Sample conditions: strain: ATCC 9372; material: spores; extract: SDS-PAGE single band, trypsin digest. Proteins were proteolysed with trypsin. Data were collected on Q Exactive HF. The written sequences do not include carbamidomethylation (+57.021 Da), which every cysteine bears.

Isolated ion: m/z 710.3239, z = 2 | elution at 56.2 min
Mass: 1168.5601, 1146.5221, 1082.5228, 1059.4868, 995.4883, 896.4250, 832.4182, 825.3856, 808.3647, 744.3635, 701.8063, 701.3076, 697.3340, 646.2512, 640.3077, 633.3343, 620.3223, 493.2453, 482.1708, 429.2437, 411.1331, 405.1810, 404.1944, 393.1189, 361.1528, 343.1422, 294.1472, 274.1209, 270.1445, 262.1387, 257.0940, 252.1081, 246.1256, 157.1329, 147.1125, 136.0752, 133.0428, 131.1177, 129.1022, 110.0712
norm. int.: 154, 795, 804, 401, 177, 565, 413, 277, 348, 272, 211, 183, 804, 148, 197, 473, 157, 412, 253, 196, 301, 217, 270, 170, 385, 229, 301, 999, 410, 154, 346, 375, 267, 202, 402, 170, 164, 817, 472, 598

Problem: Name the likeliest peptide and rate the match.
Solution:
1. ICSYAQGFAQM(+15.99)K	99%

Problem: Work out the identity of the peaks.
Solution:
147.1125 → y(1)
294.1472 → y(2)
493.2453 → y(4)
640.3077 → y(5)
697.3340 → y(6)
825.3856 → y(7)
896.4250 → y(8)
1059.4868 → y(9)
1146.5221 → y(10)
274.1209 → b(2)
361.1528 → b(3)
129.1022 → y(1)-H2O
404.1944 → y(3)-H2O
405.1810 → y(3)-NH3
429.2437 → y(4)-CH4SO
633.3343 → y(6)-CH4SO
808.3647 → y(7)-NH3
995.4883 → y(9)-CH4SO
1082.5228 → y(10)-CH4SO
343.1422 → b(3)-H2O
246.1256 → a(2)
701.3076 → p-H2O²⁺
701.8063 → p-NH3²⁺
393.1189 → internal CSY-H2O
411.1331 → internal CSY
482.1708 → internal CSYA
133.0428 → Imm-C(cam)
136.0752 → Imm-Y

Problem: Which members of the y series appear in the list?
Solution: y1, y2, y4, y5, y6, y7, y8, y9 and y10.

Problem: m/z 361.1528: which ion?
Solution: Assignment for m/z 361.1528: b(3), i.e. the first 3 residues (ICS), charge 1+.